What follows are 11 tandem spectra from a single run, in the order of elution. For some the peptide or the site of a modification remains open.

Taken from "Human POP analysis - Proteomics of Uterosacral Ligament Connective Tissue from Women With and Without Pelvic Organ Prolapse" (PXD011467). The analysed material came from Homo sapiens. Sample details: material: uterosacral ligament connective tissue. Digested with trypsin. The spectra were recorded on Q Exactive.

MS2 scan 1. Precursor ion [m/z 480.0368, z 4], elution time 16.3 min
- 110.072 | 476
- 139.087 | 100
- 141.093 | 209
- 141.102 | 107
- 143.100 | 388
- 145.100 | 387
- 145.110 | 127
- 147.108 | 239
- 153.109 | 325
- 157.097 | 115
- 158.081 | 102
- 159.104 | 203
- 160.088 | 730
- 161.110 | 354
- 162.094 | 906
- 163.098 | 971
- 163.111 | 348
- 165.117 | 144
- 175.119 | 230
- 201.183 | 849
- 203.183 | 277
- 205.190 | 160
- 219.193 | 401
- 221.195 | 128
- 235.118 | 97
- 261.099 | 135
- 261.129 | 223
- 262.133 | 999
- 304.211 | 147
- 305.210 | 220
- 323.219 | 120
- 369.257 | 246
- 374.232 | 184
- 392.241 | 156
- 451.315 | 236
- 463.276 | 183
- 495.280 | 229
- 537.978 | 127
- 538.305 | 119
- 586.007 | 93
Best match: (itraq8)-K(itraq8)QEEADRK(itraq8) isolated at M+1 (doubtful, 35%)
Peak labels:
304.211 → y2²⁺
369.257 → b1²⁺
451.315 → y1

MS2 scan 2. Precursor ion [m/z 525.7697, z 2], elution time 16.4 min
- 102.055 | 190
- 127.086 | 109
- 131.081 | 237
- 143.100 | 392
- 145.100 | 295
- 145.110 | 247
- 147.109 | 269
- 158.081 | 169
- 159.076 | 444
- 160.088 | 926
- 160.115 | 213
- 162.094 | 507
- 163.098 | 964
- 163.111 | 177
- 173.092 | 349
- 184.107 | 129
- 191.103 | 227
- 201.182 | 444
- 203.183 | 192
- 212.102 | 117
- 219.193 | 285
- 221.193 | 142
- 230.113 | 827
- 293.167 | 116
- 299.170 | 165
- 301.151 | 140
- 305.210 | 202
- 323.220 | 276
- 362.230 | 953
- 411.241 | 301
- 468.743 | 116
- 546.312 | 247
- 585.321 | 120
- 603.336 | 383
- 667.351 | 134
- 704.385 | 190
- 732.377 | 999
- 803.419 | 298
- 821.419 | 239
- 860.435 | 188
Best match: (itraq8)-GPSGEAGTA (confident, 99%)
PTMs: an iTRAQ 8-plex tag on the N-terminus; Monoisotopic mass: 1049.5296 Da; Precursor mass error: -4.5 ppm; Protein match: Collagen alpha-2(I) chain (COL1A2, P08123); Protein positions: 847-855; Taxon: Homo sapiens; Residues whose order the peaks leave open: P2-S3, T8-A9
Peak labels:
102.055 → imm(E)
173.092 → y2-H2O
191.103 → y2
230.113 → y3-H2O
301.151 → y4-H2O
305.210 → cleaved tag
362.230 → b1
546.312 → b3
585.321 → b4-H2O
603.336 → b4
704.385 → a5
732.377 → b5
803.419 → b6
860.435 → b7

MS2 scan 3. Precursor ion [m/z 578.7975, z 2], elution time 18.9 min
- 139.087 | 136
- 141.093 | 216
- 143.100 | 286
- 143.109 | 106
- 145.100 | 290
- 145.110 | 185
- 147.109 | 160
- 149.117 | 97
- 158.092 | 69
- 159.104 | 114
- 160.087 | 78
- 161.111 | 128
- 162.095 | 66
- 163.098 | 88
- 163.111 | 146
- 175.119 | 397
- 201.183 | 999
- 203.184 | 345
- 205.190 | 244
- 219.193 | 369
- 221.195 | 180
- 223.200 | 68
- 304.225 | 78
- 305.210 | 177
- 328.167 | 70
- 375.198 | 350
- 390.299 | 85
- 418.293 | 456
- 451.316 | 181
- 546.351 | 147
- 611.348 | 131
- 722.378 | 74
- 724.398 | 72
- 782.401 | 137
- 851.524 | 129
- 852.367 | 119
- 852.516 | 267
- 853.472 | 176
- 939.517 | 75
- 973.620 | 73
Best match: none found

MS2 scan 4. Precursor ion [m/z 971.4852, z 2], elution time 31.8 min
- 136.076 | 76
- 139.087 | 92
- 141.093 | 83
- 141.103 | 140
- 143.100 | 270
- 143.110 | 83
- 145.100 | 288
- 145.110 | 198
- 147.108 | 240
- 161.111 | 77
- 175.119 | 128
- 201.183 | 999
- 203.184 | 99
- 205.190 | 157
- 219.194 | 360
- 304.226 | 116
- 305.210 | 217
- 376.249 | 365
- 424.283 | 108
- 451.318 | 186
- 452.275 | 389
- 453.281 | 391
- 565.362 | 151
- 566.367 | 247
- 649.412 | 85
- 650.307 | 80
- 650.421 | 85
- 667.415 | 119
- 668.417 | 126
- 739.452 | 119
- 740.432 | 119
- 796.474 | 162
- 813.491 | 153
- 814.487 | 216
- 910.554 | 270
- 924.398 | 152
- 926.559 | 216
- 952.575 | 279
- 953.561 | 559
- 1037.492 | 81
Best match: (itraq8)-AC(cam)NC(cam)NLYGTMK(itraq8) isolated at M+2 (leaning, 80%)
Peak labels:
136.076 → imm(Y)
305.210 → cleaved tag
376.249 → b1
451.318 → y1
740.432 → y4
924.398 → b5
1037.492 → b6

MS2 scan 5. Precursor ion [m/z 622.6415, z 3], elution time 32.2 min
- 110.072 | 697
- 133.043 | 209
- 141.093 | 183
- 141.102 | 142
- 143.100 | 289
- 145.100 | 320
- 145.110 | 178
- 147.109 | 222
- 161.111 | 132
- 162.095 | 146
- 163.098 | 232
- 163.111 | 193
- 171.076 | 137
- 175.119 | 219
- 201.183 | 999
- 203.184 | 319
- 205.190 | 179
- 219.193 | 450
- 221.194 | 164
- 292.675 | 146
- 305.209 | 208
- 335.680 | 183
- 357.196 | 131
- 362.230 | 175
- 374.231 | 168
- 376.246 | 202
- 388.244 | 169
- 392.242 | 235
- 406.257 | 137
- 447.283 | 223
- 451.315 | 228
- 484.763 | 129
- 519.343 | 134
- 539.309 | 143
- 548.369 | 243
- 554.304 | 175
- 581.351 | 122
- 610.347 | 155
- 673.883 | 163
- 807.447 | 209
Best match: (itraq8)-SFAC(cam)QC(cam)PEGHVLR isolated at M+1 (leaning, 75%)
Peak labels:
110.072 → imm(H)
133.043 → imm(C(cam))
175.119 → y1
305.209 → cleaved tag
392.242 → b1
539.309 → b2
581.351 → y5
610.347 → b3
807.447 → y7

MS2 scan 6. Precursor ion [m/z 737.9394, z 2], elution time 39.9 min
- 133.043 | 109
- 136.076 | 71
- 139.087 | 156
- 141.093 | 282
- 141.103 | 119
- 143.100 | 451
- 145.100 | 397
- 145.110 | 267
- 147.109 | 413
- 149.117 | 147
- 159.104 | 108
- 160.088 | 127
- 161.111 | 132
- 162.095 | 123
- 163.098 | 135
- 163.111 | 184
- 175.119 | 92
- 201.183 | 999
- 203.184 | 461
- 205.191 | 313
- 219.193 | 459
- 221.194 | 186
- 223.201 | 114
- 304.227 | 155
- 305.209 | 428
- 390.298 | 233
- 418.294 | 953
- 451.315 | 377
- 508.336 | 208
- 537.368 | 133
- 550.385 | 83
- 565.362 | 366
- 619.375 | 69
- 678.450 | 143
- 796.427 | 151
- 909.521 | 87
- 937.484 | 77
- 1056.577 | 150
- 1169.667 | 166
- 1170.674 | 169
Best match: (itraq8)-IFLC(cam)QGK(itraq8) isolated at M+1 (confident, 98%)
PTMs: an iTRAQ 8-plex tag on the N-terminus, carbamidomethylation on C4 and an iTRAQ 8-plex tag on K7; Monoisotopic mass: 1472.8635 Da; Protein match: Cell surface glycoprotein MUC18 (MCAM, P43121); Protein positions: 113-119; Taxon: Homo sapiens; Residues whose order the peaks leave open: C4-Q5
Peak labels:
133.043 → imm(C(cam))
305.209 → cleaved tag
390.298 → a1
418.294 → b1
451.315 → y1
508.336 → y2
537.368 → a2
565.362 → b2
619.375 → y3-NH3
678.450 → b3
796.427 → y4
1056.577 → y6

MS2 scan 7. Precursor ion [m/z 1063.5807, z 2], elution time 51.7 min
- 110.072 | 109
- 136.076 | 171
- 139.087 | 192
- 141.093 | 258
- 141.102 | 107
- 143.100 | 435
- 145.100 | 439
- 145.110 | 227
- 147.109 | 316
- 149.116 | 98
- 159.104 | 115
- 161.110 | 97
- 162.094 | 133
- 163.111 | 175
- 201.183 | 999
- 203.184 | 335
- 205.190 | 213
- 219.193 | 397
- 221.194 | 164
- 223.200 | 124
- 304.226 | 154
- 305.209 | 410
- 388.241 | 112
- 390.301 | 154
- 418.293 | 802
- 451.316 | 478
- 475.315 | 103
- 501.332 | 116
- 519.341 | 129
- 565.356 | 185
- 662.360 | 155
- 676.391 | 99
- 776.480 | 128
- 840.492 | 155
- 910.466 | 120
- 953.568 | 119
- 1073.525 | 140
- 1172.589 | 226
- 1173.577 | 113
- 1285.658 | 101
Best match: (itraq8)-LTGSC(cam)SYVLFQNK(itraq8) isolated at M+1 (confident, 99%)
PTMs: an iTRAQ 8-plex tag on the N-terminus, carbamidomethylation on C5 and an iTRAQ 8-plex tag on K13; Monoisotopic mass: 2124.1499 Da; Protein match: von Willebrand factor (VWF, P04275); Protein positions: 1968-1980; Taxon: Homo sapiens; Residues whose order the peaks leave open: G3-S6, F10-Q11
Peak labels:
136.076 → imm(Y)
305.209 → cleaved tag
390.301 → a1
418.293 → b1
451.316 → y1
501.332 → b2-H2O
519.341 → b2
565.356 → y2
676.391 → y3-NH3
840.492 → y4
910.466 → b6
953.568 → y5
1073.525 → b7
1172.589 → b8
1285.658 → b9

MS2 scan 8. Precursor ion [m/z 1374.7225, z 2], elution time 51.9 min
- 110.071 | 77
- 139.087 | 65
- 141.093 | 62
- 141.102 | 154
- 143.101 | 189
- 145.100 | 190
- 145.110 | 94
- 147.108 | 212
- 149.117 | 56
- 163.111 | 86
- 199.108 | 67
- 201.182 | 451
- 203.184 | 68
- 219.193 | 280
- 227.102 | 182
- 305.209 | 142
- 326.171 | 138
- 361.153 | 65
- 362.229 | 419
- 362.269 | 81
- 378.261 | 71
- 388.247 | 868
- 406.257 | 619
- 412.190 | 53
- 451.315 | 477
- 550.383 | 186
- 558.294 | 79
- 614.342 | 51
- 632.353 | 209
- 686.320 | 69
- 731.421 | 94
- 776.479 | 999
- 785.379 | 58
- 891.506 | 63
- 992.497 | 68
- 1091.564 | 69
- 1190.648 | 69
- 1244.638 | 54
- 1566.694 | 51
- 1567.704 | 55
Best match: (itraq8)-TPEVTC(cam)VVVDVSHEDPEVK(itraq8) isolated at M+1 (confident, 99%)
PTMs: an iTRAQ 8-plex tag on the N-terminus, carbamidomethylation on C6 and an iTRAQ 8-plex tag on K19; Monoisotopic mass: 2746.4309 Da; Residues whose order the peaks leave open: P2-E3, T5-C6, V8-V11, S12-E14, P16-E17
Peak labels:
110.071 → imm(H)
199.108 → int. PE-CO
227.102 → int. PE
305.209 → cleaved tag
326.171 → int. PEV
361.153 → int. VTC(cam)
378.261 → a1
406.257 → b1
451.315 → y1
550.383 → y2
614.342 → b3-H2O
632.353 → b3
731.421 → b4
776.479 → y4
891.506 → y5
992.497 → b6
1091.564 → b7
1244.638 → y8

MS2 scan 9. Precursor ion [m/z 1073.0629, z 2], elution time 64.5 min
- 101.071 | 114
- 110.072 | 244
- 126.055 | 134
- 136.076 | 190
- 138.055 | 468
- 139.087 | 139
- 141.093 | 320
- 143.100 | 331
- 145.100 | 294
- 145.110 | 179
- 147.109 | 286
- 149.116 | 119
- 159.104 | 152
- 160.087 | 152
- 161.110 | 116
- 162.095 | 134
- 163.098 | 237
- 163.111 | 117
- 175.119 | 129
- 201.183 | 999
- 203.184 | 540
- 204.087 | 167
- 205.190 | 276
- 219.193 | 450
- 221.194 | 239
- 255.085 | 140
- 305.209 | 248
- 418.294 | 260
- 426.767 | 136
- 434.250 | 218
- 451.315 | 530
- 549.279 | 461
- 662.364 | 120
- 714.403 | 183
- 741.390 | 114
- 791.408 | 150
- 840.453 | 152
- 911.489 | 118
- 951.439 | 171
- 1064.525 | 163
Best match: (itraq8)-EDLEC(cam)LIQEQMK(itraq8) isolated at M+1 (fairly confident, 95%)
PTMs: an iTRAQ 8-plex tag on the N-terminus, carbamidomethylation on C5 and an iTRAQ 8-plex tag on K12; Monoisotopic mass: 2143.1115 Da; Protein match: Gamma-adducin (ADD3, Q9UEY8); Protein positions: 69-80; Taxon: Homo sapiens; Residues whose order the peaks leave open: I7-M11
Peak labels:
101.071 → imm(Q)
434.250 → b1
451.315 → y1
549.279 → b2
662.364 → b3
791.408 → b4
951.439 → b5
1064.525 → b6

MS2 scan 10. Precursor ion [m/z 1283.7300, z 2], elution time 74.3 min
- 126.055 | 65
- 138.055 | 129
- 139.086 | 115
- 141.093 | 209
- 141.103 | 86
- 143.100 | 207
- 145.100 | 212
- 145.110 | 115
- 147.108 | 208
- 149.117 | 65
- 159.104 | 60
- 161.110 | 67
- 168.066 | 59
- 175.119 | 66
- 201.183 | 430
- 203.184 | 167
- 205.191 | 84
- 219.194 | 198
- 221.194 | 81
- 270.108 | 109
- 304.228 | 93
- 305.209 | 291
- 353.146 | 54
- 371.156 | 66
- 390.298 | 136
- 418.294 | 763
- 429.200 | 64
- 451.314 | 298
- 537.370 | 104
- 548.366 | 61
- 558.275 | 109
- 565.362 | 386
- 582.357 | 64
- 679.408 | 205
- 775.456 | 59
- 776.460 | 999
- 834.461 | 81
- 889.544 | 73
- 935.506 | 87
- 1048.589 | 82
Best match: (itraq8)-IFPGDTILETGEVIPPMK(itraq8) isolated at M+1 (confident, 99%)
PTMs: an iTRAQ 8-plex tag on the N-terminus and an iTRAQ 8-plex tag on K18; Monoisotopic mass: 2564.4385 Da; Protein match: NADH dehydrogenase [ubiquinone] 1 beta subcomplex subunit 6 (NDUFB6, O95139); Protein positions: 104-121; Taxon: Homo sapiens; Residues whose order the peaks leave open: P3-D5, L8-V13
Peak labels:
270.108 → int. PGD
305.209 → cleaved tag
371.156 → int. PGDT
390.298 → a1
418.294 → b1
451.314 → y1
537.370 → a2
565.362 → b2
582.357 → y2
679.408 → y3
776.460 → y4
834.461 → b5
889.544 → y5
935.506 → b6
1048.589 → b7

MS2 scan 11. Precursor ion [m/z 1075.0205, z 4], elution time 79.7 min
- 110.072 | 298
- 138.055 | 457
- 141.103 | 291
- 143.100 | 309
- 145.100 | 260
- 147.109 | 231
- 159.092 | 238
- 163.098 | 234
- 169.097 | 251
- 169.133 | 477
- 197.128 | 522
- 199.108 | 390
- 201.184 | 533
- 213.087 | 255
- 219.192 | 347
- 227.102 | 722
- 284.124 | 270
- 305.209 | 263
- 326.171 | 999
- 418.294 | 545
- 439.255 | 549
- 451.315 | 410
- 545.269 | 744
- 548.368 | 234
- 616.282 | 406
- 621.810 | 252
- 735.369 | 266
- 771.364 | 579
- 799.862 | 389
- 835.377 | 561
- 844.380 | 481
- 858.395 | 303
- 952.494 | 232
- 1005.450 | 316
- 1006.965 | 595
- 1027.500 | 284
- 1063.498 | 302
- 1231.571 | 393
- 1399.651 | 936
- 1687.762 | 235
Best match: (itraq8)-LHDNQN(deam)GWSGDSAPVELILSDETLPAPEFSPEPESGR isolated at M+1 (leaning, 75%) / (itraq8)-LHDN(deam)QNGWSGDSAPVELILSDETLPAPEFSPEPESGR isolated at M+1 (doubtful, 10%)
Protein match: Alpha-1B-glycoprotein (A1BG, P04217); Protein positions: 283-319; Taxon: Homo sapiens
Peak labels under the best match:
110.072 → imm(H)
141.103 → int. AP-CO
159.092 → imm(W)
169.097 → int. AP
169.133 → int. PV-CO
197.128 → int. PV
199.108 → int. PE-CO
227.102 → int. PE
326.171 → int. PVE
418.294 → b1
439.255 → int. PVEL
545.269 → y5
616.282 → y11²⁺
771.364 → y7
799.862 → b12-H2O²⁺
835.377 → b13-H2O²⁺
844.380 → b13²⁺
858.395 → y8
1005.450 → y9
1006.965 → b16²⁺
1027.500 → b6
1063.498 → b17²⁺
1231.571 → y11
1399.651 → y13
1687.762 → b13